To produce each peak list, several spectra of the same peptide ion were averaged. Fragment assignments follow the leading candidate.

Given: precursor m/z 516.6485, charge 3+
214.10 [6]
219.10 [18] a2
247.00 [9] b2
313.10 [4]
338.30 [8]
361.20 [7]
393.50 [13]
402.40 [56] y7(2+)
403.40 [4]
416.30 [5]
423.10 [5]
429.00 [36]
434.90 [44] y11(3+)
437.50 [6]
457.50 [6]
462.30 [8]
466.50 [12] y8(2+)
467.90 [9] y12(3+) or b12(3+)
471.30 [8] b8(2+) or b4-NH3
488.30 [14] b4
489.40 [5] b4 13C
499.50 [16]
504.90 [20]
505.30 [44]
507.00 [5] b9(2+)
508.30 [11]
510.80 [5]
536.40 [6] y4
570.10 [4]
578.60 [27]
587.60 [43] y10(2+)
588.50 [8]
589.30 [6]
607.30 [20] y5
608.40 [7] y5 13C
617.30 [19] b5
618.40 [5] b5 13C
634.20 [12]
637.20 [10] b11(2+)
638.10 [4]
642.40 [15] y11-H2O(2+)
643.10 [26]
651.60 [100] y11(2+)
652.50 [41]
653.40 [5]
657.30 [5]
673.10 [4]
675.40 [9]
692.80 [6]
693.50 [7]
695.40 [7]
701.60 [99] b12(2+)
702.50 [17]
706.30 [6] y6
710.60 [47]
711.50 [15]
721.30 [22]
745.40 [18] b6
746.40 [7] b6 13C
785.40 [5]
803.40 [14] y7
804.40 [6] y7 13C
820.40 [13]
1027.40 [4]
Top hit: FVKIEKPVAFNKK
Assignment confidence: near certain, 99%
Next best: none found
PTMs: none
Formula: C75H122N18O17
Explained intensity: 53%

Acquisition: Sample species: Gallus gallus. For these spectra the fragmentation method was CID. Fragments were measured at unit resolution, so match them within 0.5 m/z.